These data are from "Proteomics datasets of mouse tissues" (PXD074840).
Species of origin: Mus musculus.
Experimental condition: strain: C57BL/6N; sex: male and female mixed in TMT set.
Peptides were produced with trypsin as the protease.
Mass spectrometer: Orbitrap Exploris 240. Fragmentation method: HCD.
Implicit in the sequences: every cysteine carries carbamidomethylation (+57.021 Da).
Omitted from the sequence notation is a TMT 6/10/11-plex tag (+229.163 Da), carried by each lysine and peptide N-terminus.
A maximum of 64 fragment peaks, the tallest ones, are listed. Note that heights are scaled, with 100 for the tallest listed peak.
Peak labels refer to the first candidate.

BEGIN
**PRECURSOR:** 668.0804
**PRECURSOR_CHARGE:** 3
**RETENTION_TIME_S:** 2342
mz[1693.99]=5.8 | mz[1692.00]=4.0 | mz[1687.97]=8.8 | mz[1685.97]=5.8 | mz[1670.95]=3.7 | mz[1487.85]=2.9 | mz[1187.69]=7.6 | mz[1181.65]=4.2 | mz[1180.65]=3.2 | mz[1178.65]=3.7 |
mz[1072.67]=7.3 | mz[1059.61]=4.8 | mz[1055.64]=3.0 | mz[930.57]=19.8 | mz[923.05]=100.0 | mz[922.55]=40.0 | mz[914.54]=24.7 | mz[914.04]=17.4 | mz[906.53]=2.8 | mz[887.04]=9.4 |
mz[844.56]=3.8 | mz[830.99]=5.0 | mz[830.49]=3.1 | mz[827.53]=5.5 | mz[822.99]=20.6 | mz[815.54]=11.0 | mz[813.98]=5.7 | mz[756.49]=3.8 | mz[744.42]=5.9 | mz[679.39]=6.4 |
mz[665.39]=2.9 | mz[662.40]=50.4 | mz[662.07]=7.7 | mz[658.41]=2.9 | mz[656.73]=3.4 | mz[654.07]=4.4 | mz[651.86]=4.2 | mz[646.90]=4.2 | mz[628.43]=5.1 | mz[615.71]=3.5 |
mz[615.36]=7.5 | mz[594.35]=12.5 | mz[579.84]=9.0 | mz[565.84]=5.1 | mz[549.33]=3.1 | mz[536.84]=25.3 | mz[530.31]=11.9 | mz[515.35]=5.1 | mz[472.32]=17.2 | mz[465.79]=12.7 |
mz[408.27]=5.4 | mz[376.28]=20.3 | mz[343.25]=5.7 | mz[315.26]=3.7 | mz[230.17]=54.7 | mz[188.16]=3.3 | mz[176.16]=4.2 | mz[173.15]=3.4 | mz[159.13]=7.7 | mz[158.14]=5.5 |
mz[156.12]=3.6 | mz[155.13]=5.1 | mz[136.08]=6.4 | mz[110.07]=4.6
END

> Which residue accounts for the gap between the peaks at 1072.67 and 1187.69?
The gap equals 115.02 and corresponds to aspartate (D), which has a residue mass of 115.03.

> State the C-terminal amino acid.
That is lysine (K).

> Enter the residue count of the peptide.
Its length is 11 residues.

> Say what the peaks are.
m/z 230.17: cleaved tag
m/z 315.26: a_1
m/z 343.25: b_1
m/z 376.28: y_1
m/z 408.27: b_3++
m/z 465.79: b_4++
m/z 472.32: y_6++
m/z 515.35: y_2-NH3
m/z 530.31: b_5++
m/z 536.84: y_7++
m/z 579.84: b_6++
m/z 594.35: y_8++
m/z 615.36: b_7++
m/z 628.43: y_3-NH3
m/z 651.86: y_9++
m/z 662.07: prec-H2O+++
m/z 662.40: prec-NH3+++
m/z 679.39: b_8++
m/z 756.49: y_4-NH3
m/z 813.98: b_10++
m/z 815.54: b_3
m/z 827.53: y_5-NH3
m/z 830.49: y_10++
m/z 830.99: y_10++ isotope
m/z 844.56: y_5
m/z 930.57: b_4
m/z 1055.64: y_7-NH3
m/z 1059.61: b_5
m/z 1072.67: y_7
m/z 1187.69: y_8

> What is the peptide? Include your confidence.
{"LKDDEVAQLRK": "99%"}

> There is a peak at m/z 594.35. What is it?
At m/z 594.35: y_8++, corresponding to the last 8 residues (DEVAQLRK), charge 2+.

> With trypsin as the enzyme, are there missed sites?
The peptide has 2, after K2 and R10.

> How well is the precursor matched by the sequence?
Since the calculated m/z is 668.0803, the error works out to +0.1 ppm.

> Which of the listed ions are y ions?
y1, y5, y6, y7, y8, y9 and y10.